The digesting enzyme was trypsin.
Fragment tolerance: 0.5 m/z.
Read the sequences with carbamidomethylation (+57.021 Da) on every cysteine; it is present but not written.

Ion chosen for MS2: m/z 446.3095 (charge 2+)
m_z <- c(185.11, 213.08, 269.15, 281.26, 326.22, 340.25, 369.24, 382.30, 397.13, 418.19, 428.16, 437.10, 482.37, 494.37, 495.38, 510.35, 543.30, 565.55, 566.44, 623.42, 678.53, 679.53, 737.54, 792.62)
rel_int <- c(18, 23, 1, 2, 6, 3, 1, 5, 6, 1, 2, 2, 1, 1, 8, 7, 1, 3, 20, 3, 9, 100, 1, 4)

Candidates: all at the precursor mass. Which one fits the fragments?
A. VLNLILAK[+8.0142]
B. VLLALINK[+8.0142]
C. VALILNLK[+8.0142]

Candidate B: VLLALINK[+8.0142].

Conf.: secure
Peak labels: a2 = 185.11, b2 = 213.08, y2 = 269.15, b3 = 326.22, y6^2 = 340.25, y3 = 382.30, y4 = 495.38, b5 = 510.35, y5 = 566.44, b6 = 623.42, y6 = 679.53, b7 = 737.54, y7 = 792.62